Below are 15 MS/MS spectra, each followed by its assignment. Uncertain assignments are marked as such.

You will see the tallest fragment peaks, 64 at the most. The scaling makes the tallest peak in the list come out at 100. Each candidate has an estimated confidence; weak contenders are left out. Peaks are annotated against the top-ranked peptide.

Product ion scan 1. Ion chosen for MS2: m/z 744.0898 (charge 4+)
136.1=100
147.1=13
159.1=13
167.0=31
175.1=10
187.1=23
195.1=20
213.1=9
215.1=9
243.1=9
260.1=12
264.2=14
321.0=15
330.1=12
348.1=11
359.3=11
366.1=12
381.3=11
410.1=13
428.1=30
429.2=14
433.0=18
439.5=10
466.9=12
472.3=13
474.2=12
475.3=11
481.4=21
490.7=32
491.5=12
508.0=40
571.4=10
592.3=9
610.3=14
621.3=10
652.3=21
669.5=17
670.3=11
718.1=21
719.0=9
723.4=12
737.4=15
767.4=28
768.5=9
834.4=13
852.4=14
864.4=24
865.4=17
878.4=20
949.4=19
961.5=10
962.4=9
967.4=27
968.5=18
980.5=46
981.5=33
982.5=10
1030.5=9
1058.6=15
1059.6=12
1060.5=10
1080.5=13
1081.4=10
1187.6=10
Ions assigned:
y1	147.1
y3	381.3
y7	767.4
y8	864.4
y9	961.5
b3	366.1
b5	610.3
b6	723.4
b7	852.4
b8	967.4
b9	1080.5
y6-H2O	652.3
y10-H3PO4	1030.5
b3-H2O	348.1
b5-H2O	592.3
b7-H2O	834.4
b8-H2O	949.4
b4 or y9^2	481.4
y14-H3PO4^2 or y13^2	718.1
y7+i	768.5
y8+i	865.4
b8+i	968.5
b9+i	1081.4
Peptide: EVHDELEDLPS(ph)PPPPLS(ph)PPPTTSPHK (secure, 99%)
From protein: Gephyrin (Gphn, Q8BUV3)

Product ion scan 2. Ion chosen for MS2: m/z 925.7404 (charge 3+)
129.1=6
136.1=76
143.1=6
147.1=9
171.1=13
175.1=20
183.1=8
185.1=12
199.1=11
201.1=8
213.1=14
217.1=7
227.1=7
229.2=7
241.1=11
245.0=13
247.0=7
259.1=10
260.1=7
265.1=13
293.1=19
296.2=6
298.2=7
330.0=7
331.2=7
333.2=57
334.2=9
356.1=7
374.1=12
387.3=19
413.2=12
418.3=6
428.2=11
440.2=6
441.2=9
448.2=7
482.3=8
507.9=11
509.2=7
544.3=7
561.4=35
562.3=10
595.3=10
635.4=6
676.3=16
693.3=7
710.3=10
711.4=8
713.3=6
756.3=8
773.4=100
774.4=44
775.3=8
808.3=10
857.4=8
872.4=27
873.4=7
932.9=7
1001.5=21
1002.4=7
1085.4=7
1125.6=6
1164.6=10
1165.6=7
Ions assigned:
y1	175.1
y3	333.2
y4	448.2
y5	561.4
y6	676.3
y7	773.4
y7^2	387.3
y8	872.4
y9	1001.5
y10	1164.6
b2	171.1
y2-NH3	259.1
y5-NH3	544.3
y7-NH3	756.3
b13-H3PO4^2	693.3
a2	143.1
imm(Y)	136.1
y5+i	562.3
y7+i	774.4
y8+i	873.4
y9+i	1002.4
y10+i	1165.6
Peptide: GLPSNNS(ph)LDFLDEEYEVPDLDGTR (uncertain, 50%); else GLPS(ph)NNSLDFLDEEYEVPDLDGTR (uncertain, 50%)
Too few site-determining ions to place the modification firmly.
From protein: cGMP-dependent 3',5'-cyclic phosphodiesterase (Pde2a, Q922S4)

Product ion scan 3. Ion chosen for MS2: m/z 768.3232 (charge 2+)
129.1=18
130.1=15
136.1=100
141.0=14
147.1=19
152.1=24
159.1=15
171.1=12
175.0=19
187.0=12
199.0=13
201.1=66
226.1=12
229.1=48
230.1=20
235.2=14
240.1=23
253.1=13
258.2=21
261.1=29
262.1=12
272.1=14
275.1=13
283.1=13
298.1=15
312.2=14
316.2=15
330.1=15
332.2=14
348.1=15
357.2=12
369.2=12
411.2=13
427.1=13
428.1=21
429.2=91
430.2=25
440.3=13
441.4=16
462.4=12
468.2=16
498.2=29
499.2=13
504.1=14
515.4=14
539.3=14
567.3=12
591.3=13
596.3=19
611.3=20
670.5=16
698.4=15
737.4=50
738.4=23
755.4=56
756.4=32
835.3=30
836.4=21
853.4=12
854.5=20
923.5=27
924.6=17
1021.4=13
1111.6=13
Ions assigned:
y1	147.1
y3	275.1
y4	332.2
y5	429.2
y6	596.3
y9	853.4
y9^2	427.1
b2	229.1
b3	316.2
y1-H2O	129.1
y3-NH3	258.2
y5-H2O	411.2
y6-H3PO4	498.2
y7-H3PO4	611.3
y8-H3PO4	698.4
y9-H3PO4	755.4
y9-H2O	835.3
y10-H3PO4	854.5
y11-H3PO4	1021.4
b3-H2O	298.1
a2	201.1
y5+i	430.2
y6-H3PO4+i	499.2
y9-H3PO4+i	756.4
Peptide: VESTS(ph)VGSIS(ph)PGGAK (uncertain, 55%); else VES(ph)TSVGSIS(ph)PGGAK (outside chance, 25%); else VEST(ph)SVGSIS(ph)PGGAK (outside chance, 20%)
Too few site-determining ions to place the modification firmly.
From protein: Band 4.1-like protein 3 (Epb41l3, Q9WV92)

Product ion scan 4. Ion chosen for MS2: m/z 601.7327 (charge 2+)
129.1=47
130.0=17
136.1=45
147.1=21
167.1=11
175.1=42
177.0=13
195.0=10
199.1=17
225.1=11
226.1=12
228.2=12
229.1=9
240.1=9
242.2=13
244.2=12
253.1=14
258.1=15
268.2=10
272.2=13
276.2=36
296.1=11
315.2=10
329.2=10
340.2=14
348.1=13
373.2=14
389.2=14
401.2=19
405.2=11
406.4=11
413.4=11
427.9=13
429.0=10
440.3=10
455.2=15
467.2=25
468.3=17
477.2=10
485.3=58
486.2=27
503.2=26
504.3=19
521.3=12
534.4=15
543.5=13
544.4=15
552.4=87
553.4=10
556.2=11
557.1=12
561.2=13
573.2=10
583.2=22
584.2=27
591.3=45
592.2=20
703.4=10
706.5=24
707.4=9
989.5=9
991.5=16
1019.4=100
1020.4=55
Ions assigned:
y1	175.1
y2	276.2
y3	405.2
y4	534.4
y5	591.3
y6	706.5
y2-H2O	258.1
y5-H2O	573.2
y9-H3PO4	991.5
a2	253.1
a3	340.2
parent-H3PO4^2	552.4
y5+i	592.2
y6+i	707.4
Peptide: IS(ph)SEDGEETR (favoured, 70%); else ISS(ph)EDGEETR (outside chance, 30%)
Too few site-determining ions to place the modification firmly.
From protein: DENN domain-containing protein 1B (Dennd1b, Q3U1T9)

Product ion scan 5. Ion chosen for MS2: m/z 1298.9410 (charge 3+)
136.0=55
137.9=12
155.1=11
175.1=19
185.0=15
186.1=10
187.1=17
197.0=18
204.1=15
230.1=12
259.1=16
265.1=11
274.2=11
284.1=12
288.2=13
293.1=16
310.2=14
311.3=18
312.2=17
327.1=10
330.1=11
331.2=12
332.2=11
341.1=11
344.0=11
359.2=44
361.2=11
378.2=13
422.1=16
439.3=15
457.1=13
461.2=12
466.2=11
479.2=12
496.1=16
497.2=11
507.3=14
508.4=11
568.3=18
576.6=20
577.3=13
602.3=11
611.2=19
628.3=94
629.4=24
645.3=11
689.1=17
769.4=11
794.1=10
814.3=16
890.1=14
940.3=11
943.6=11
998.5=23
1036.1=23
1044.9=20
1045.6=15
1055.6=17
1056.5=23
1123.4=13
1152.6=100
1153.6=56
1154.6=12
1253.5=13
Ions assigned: no ion series assigned
Peptide: not identified

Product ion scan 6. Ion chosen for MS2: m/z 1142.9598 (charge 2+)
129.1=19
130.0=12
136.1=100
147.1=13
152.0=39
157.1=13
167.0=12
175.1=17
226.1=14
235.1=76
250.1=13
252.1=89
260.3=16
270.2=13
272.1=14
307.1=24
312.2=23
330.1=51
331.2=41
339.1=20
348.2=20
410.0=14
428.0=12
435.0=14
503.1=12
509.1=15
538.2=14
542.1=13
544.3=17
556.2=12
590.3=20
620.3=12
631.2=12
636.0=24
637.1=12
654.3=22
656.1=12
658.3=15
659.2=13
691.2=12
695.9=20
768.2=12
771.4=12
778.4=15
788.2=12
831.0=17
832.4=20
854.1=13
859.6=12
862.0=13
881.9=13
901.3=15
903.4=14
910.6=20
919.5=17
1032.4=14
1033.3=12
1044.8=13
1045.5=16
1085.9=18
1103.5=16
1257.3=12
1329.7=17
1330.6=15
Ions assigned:
y1	147.1
y2	260.3
y6	544.3
y8	658.3
y10	832.4
y11	903.4
y12	1032.4
y13	1103.5
y15	1329.7
y22^2	1085.9
b2	252.1
y1-H2O	129.1
b2-NH3	235.1
b5-NH3	556.2
b6-H3PO4	590.3
b7-H3PO4	691.2
y15+i	1330.6
Peptide: NHPGS(ph)DTS(ph)PEAEASSGGGGVALK (favoured, 70%); else NHPGSDT(ph)S(ph)PEAEASSGGGGVALK (outside chance, 25%); else NHPGS(ph)DT(ph)SPEAEASSGGGGVALK (outside chance, 5%)
Too few site-determining ions to place the modification firmly.
From protein: Large neutral amino acids transporter small subunit 2 (Slc7a8, Q9QXW9)

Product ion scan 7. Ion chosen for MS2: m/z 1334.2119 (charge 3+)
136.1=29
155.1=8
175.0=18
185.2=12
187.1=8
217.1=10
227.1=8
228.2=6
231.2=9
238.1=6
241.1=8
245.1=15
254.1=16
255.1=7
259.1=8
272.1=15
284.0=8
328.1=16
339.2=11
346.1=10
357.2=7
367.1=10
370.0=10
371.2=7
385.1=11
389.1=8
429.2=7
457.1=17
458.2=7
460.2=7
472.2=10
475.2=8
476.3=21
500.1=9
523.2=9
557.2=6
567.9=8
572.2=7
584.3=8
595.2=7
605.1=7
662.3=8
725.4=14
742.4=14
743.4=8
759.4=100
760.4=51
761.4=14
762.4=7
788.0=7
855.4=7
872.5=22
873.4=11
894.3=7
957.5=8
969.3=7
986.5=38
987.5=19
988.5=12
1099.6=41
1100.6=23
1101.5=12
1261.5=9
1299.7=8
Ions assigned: no ion series assigned
Peptide: unknown

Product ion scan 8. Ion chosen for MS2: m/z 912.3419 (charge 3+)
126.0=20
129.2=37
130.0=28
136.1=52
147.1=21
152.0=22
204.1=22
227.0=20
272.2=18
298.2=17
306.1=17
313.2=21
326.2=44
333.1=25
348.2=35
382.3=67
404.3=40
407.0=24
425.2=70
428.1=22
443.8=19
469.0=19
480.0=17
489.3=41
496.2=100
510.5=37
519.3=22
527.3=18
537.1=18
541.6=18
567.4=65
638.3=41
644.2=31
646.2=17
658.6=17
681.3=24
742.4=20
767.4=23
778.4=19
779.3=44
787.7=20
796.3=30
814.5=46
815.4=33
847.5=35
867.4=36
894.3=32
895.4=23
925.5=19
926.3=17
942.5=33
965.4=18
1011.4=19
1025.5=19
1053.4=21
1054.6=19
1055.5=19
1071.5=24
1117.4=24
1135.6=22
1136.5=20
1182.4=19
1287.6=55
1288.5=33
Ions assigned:
y1	147.1
y3	333.1
y4	404.3
y5	519.3
y12^2	742.4
b3	313.2
b7	779.3
b9	965.4
y1-H2O	129.2
y16-H3PO4^2	894.3
b4-H3PO4	382.3
b6-H2O	646.2
b7-H3PO4	681.3
b9-H3PO4	867.4
b11-H2O	1135.6
b20-H3PO4^2	1117.4
Peptide: GRVS(ph)PSDADSTVS(ph)EES(ph)SERDAGEK (outside chance, 25%); else GRVS(ph)PSDADSTVSEES(ph)S(ph)ERDAGEK (outside chance, 25%); else GRVS(ph)PSDADSTVS(ph)EESS(ph)ERDAGEK (outside chance, 20%); else GRVS(ph)PSDADS(ph)TVS(ph)EESSERDAGEK (outside chance, 5%)
Too few site-determining ions to place the modification firmly.

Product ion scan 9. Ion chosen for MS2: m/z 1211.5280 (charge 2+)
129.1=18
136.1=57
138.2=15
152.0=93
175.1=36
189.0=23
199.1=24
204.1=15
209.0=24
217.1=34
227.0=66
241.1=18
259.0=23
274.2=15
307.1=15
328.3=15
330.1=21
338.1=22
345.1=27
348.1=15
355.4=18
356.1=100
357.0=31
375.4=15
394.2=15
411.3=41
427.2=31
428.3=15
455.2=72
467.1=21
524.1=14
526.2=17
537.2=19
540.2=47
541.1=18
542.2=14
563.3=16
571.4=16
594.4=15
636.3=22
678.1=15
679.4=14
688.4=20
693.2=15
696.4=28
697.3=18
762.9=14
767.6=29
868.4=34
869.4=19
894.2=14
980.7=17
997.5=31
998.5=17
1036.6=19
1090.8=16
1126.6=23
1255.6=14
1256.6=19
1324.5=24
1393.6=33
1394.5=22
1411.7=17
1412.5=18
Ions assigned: no ion series assigned
Peptide: not identified

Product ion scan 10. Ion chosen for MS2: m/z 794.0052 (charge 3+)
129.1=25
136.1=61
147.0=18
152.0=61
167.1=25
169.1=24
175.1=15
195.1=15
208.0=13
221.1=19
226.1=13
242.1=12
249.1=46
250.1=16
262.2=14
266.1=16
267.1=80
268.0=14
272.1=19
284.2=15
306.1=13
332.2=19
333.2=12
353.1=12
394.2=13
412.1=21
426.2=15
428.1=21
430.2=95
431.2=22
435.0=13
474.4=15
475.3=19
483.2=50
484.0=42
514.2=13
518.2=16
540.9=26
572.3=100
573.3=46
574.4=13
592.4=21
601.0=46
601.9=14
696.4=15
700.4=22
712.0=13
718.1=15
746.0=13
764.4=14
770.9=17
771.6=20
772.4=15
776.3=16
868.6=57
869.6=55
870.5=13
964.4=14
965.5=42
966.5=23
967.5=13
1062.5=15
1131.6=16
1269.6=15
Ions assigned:
y1	175.1
y2	262.2
y5	475.3
y6	572.3
y7	700.4
y9	868.6
y9^2	435.0
y10	965.5
b2	267.1
b3	430.2
y12-H3PO4	1131.6
b2-H2O	249.1
b3-H2O	412.1
b9-H3PO4^2	484.0
imm(Y)	136.1
b3+i	431.2
y6+i	573.3
y10+i	966.5
Peptide: EHYPVSS(ph)PSSPS(ph)PPAQPGGVSR (outside chance, 25%); else EHYPVSS(ph)PSS(ph)PSPPAQPGGVSR (outside chance, 25%); else EHYPVSSPSS(ph)PS(ph)PPAQPGGVSR (outside chance, 20%); else EHYPVS(ph)SPSSPS(ph)PPAQPGGVSR (outside chance, 5%)
Too few site-determining ions to place the modification firmly.

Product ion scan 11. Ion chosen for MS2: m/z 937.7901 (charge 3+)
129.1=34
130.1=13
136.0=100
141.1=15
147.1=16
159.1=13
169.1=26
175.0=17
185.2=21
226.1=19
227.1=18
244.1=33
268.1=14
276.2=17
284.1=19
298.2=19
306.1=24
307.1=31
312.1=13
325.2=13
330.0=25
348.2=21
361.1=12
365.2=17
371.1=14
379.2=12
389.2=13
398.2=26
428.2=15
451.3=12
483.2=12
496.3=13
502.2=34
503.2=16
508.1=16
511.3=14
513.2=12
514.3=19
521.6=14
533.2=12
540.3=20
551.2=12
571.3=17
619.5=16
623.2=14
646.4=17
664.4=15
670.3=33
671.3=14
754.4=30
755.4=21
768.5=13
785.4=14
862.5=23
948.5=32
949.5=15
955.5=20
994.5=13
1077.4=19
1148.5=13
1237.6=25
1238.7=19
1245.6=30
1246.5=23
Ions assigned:
y1	175.0
y2	276.2
y4	502.2
b3	389.2
b9	955.5
y5-H3PO4	571.3
y7-H3PO4	785.4
y8-H3PO4	948.5
y9-H3PO4	1077.4
y10-H3PO4	1148.5
y11-H3PO4	1245.6
b5-NH3	540.3
b3-H2O or b7^2	371.1
b6 or y6-H3PO4	670.3
imm(Y)	136.0
y8-H3PO4+i	949.5
Peptide: YKPAPLATLPSTLDPAEYDVS(ph)PETR (secure, 99%)
From protein: NADH dehydrogenase [ubiquinone] 1 beta subcomplex subunit 4 (Ndufb4, Q9CQC7)

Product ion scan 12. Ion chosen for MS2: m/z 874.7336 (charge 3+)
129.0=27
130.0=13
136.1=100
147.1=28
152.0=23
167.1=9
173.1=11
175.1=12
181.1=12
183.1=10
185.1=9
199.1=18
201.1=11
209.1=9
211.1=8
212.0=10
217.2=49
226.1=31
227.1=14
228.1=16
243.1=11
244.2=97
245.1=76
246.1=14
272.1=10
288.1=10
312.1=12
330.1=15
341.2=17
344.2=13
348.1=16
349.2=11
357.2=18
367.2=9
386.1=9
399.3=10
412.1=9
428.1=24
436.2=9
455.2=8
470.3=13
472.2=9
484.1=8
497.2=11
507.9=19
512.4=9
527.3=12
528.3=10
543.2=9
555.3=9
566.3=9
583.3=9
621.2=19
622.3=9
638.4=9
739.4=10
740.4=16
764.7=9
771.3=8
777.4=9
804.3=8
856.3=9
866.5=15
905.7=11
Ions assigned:
y1	147.1
y2	244.2
y3	357.2
y4	470.3
y5	527.3
y7	771.3
y13^2	740.4
y14^2	804.3
b3	344.2
b4	472.2
y2-H2O	226.1
y18-H3PO4^2	905.7
b8-NH3	856.3
a2	217.2
Peptide: DEVQNEGTAAESDS(ph)PLKEDGLLPK (probable, 85%); else DEVQNEGTAAES(ph)DSPLKEDGLLPK (outside chance, 10%)
Too few site-determining ions to place the modification firmly.
From protein: Cell cycle and apoptosis regulator protein 2 (Ccar2, Q8VDP4)

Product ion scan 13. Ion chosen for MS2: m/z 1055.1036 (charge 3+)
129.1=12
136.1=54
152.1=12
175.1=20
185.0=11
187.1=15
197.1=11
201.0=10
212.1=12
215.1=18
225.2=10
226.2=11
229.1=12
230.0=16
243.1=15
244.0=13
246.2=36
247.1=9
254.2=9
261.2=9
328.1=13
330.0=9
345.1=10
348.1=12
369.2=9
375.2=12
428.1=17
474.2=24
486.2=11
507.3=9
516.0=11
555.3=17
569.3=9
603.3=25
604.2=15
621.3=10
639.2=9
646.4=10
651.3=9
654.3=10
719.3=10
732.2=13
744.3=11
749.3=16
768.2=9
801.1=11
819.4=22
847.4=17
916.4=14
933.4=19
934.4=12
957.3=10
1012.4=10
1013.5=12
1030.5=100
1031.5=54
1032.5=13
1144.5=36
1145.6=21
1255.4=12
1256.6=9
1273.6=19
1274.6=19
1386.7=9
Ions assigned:
y1	175.1
y2	246.2
y3	375.2
y4	474.2
y5	603.3
y6	732.2
y7	819.4
y8	933.4
y9	1030.5
y9^2	516.0
y10	1144.5
y11	1273.6
y12	1386.7
b2	230.0
b3	345.1
b13^2	768.2
y2-NH3	229.1
y8-NH3	916.4
y9-H2O	1012.4
y9-NH3	1013.5
b2-H2O	212.1
b3-NH3	328.1
b13-H3PO4^2	719.3
imm(Y)	136.1
y8+i	934.4
y9+i	1031.5
y10+i	1145.6
y11+i	1274.6
Peptide: DNDDDQS(ph)DKGTYTIELENPNSEEVEAR (uncertain, 55%); else DNDDDQSDKGT(ph)YTIELENPNSEEVEAR (outside chance, 25%); else DNDDDQSDKGTYT(ph)IELENPNSEEVEAR (outside chance, 15%)
Too few site-determining ions to place the modification firmly.
From protein: Centrosomal protein of 170 kDa (Cep170, Q6A065)

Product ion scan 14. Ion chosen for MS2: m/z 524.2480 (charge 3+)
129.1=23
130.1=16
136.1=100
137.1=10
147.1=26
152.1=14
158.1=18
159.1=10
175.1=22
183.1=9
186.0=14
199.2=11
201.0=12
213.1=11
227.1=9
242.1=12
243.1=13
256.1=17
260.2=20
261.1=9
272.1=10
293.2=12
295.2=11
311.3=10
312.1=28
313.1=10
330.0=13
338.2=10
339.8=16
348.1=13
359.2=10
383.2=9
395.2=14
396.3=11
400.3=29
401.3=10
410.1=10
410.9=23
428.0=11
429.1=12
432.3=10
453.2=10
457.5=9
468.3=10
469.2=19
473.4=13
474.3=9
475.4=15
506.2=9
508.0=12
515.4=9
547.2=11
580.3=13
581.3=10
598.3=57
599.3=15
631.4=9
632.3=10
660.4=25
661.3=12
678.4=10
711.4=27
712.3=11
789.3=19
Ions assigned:
y1	175.1
y3	400.3
b2	186.0
b3	243.1
y4-H3PO4	469.2
y5-H3PO4	598.3
y6-H3PO4	711.4
a2 or y1-NH3	158.1
y3+i	401.3
y5-H3PO4+i	599.3
y6-H3PO4+i	712.3
Peptide: NAGFTSALLES(ph)PQR (secure, 99%)
From protein: Serine/threonine-protein kinase LMTK2 (Lmtk2, Q3TYD6)

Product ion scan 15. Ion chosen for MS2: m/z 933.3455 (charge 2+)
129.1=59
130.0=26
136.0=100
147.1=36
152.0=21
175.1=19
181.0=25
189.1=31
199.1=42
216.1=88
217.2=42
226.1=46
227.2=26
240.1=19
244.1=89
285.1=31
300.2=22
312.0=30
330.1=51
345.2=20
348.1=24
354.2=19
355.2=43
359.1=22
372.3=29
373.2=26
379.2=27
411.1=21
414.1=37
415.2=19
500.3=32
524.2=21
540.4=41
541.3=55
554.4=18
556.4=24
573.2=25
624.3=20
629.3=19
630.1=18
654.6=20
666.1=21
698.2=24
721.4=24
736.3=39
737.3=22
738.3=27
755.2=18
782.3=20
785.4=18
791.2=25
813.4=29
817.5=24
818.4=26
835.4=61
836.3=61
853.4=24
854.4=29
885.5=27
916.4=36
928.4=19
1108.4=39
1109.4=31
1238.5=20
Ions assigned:
y1	147.1
y2	244.1
y3	372.3
y5	500.3
y6	629.3
y13^2	782.3
b2	216.1
y1-H2O	129.1
y2-H2O	226.1
y3-H2O	354.2
y7-H3PO4	698.2
y8-H3PO4	813.4
y9-H3PO4	928.4
b2-NH3	199.1
b3-H2O	285.1
b4-H2O	414.1
Peptide: SQSELQS(ph)DDS(ph)EGAQPK (favoured, 75%); else SQS(ph)ELQSDDS(ph)EGAQPK (outside chance, 20%)
Too few site-determining ions to place the modification firmly.
From protein: Protein unc-13 homolog C (Unc13c, Q8K0T7)

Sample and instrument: This one is from Mus musculus. What were the spectra measured on? Orbitrap Fusion Lumos. The fragment scans are low resolution (about ±0.5 m/z).